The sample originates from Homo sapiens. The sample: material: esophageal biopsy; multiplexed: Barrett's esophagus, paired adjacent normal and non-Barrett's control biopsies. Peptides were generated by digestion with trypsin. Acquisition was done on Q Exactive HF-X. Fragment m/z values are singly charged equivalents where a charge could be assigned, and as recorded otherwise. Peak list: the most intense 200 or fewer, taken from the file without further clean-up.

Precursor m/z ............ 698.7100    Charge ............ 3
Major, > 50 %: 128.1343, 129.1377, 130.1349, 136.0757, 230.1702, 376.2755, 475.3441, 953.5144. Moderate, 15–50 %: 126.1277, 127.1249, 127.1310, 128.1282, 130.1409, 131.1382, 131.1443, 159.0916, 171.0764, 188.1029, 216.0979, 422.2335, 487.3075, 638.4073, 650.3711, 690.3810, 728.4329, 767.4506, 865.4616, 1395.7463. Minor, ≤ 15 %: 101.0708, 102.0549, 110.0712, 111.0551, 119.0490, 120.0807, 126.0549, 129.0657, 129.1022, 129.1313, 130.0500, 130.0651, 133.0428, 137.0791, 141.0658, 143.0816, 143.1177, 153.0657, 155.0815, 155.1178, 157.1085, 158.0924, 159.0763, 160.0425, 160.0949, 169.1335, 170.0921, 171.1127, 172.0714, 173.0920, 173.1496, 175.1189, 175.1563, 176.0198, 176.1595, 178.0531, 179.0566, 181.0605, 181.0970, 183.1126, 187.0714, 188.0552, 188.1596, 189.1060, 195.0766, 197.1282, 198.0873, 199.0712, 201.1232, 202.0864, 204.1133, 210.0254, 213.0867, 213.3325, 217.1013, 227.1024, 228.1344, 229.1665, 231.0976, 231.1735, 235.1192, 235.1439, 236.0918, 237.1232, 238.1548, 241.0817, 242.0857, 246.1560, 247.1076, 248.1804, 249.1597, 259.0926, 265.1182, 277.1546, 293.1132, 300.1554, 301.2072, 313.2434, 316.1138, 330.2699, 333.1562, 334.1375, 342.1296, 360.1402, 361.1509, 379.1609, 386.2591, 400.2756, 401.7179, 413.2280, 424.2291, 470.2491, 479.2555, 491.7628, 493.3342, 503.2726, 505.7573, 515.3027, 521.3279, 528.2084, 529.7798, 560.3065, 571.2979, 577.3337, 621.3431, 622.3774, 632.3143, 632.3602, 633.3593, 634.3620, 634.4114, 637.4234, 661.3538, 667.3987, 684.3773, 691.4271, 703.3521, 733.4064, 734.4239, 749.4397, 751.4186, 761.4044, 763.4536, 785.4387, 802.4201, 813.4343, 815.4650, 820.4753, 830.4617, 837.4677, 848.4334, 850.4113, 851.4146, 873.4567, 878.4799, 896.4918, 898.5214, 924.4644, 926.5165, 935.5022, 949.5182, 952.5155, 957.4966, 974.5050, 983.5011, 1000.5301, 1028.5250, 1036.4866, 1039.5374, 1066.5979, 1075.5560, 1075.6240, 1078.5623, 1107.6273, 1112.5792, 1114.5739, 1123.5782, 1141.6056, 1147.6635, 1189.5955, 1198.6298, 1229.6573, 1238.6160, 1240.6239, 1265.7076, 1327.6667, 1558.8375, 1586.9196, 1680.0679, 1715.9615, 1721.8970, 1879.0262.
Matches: {"NTYEK[+229.1629]YLGEEYVK[+229.1629]": "near certain"}
Mods: a TMT 6/10/11-plex tag on K5 and a TMT 6/10/11-plex tag on K13
Chemical formula: C91[13C]8H150N18[15N]2O29
Theoretical neutral mass: 2093.1087 Da
Matched intensity: 66%
Bonds covered: 11 of 12
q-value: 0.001
Source protein: Serotransferrin (TF, P02787)
Location: 664-676
Organism: Homo sapiens
Precursor neutral mass: 2093.108 Da
Interpreted peaks:
- y1, 376.2755
- y2, 475.3441
- y3, 638.4073
- y4, 767.4506
- y5, 896.4918
- y6, 953.5144
- y7, 1066.5979
- y8, 1229.6573
- y9, 1586.9196
- y10, 1715.9615
- y11, 1879.0262
- b2, 216.0979
- b3, 379.1609
- b5, 865.4616
- b6, 1028.5250
- b7, 1141.6056
- b8, 1198.6298
- b9, 1327.6667
- y4-H2O, 749.4397
- y5-H2O, 878.4799
- y6-H2O, 935.5022
- b2-H2O, 198.0873
- b2-NH3, 199.0712
- b3-H2O, 361.1509
- b5-NH3, 848.4334
- b5-H2O++, 424.2291
- b6-H2O++, 505.7573
- b12-NH3++, 851.4146
- a2, 188.1029
- a5, 837.4677
- a6, 1000.5301
- internal LG-CO, 143.1177
- internal GE-CO, 159.0763
- internal LG, 171.1127
- internal GE, 187.0714
- internal EE-CO, 231.0976
- internal TY-CO, 237.1232
- internal EE-H2O, 241.0817
- internal TY-H2O, 247.1076
- internal YL-CO, 249.1597
- internal EE, 259.0926
- internal TY, 265.1182
- internal YL, 277.1546
- internal YE, 293.1132
- internal LGE, 300.1554
- internal GEE, 316.1138
- internal EK[+229.1629], 487.3075
- internal K[+229.1629]Y-CO, 493.3342
- internal K[+229.1629]Y, 521.3279
- internal YEK[+229.1629]-H2O, 632.3602
- internal K[+229.1629]YL, 634.4114
- internal YEK[+229.1629], 650.3711
- internal TYEK[+229.1629], 751.4186
- internal EK[+229.1629]YL, 763.4536
- internal YEK[+229.1629]Y, 813.4343
- E immonium, 102.0549
- Y immonium, 136.0757
- tag ion, 230.1702
- reporter ion, 126.1277
- reporter ion, 127.1249
- reporter ion, 127.1310
- reporter ion, 128.1282
- reporter ion, 128.1343
- reporter ion, 129.1313
- reporter ion, 129.1377
- reporter ion, 130.1349
- reporter ion, 130.1409
- reporter ion, 131.1382
- reporter ion, 131.1443
- Y immonium iso1, 137.0791
- a2 iso1, 189.1060
- b2 iso1, 217.1013
- tag ion iso1, 231.1735
- internal EE-H2O iso1, 242.0857